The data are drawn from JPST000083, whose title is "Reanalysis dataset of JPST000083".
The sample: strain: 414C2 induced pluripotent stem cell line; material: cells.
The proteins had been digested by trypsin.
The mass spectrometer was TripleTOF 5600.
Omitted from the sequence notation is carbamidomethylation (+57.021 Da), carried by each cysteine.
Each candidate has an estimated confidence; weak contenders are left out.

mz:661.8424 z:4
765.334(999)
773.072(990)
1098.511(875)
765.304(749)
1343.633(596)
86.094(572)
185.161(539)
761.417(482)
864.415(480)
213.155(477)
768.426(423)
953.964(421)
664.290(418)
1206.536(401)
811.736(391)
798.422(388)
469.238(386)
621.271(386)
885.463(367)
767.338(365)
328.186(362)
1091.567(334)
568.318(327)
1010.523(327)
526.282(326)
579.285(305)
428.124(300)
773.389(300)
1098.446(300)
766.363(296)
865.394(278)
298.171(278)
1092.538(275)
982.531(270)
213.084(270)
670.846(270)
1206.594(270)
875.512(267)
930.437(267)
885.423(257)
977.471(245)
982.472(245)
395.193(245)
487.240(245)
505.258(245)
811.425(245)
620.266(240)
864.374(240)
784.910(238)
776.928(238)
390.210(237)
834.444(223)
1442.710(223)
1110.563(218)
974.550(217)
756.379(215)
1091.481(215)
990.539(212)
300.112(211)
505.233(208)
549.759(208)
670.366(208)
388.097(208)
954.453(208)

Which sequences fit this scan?
1. IVDPSLIHVEVVHDNLVTCGNSAR: confident, 99%

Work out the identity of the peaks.
664.290: y6
765.334: y7
864.415: y8
977.471: y9
1206.536: y11
1343.633: y12
885.423: y16^2
953.964: y17^2
1010.523: y18^2
1110.563: y20^2
773.072: y21^3
328.186: b3
875.512: b8
974.550: b9
834.444: b15^2
768.426: b14-H2O^2
982.531: b18-NH3^2
185.161: a2
86.094: L/I immonium

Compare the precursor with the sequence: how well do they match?
Compared with the calculated m/z (661.8432), the error amounts to -1.3 ppm.

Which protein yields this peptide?
Lysine-specific demethylase 3A (KDM3A, Q9Y4C1), residues 233 to 256.